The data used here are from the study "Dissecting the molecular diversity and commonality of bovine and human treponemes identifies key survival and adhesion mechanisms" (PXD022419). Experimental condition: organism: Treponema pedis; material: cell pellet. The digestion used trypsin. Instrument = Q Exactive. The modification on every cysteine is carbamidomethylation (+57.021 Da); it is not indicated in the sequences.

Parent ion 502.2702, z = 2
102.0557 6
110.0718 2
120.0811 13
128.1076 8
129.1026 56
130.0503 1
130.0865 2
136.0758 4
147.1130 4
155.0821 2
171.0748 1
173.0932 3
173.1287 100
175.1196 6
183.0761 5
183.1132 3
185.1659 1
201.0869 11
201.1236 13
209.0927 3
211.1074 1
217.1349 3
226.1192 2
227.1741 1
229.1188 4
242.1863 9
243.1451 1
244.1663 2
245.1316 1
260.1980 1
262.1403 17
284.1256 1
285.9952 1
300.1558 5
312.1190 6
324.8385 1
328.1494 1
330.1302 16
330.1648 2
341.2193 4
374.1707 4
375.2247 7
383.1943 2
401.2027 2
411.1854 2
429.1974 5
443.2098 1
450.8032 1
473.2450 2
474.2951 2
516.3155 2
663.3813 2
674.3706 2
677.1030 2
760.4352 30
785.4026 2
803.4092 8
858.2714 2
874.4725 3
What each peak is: 262.14 y2 +KD; 375.22 y3 +L; 474.30 y4 +V; 674.37 y6 +AE; 803.41 y7 +E; 201.12 b2 +SI; 330.16 b3 +E; 401.20 b4 +A; 785.40 y7-H2O; 183.11 b2-H2O; 383.19 b4-H2O; 173.13 a2; 300.16 int AEV; 312.12 int EAE-H2O; 330.13 int EAE; 429.20 int EAEV; 102.06 E immonium
Suggested sequence: SIEAEVLKD
Estimated probability: 99%
Modifications: none
Monoisotopic mass: 1002.5233 Da
Precursor mass error: +2.5 ppm
Neutral mass: 1002.526 Da
Order not shown by the fragments: S1-I2, K8-D9
Further peaks fit a co-eluting peptide: KNPFEVIR, 2+, precursor 501.79. Ions: 175.12 y1; 243.15 b2; 516.32 y4; 663.38 y5; 760.44 y6; 874.47 y7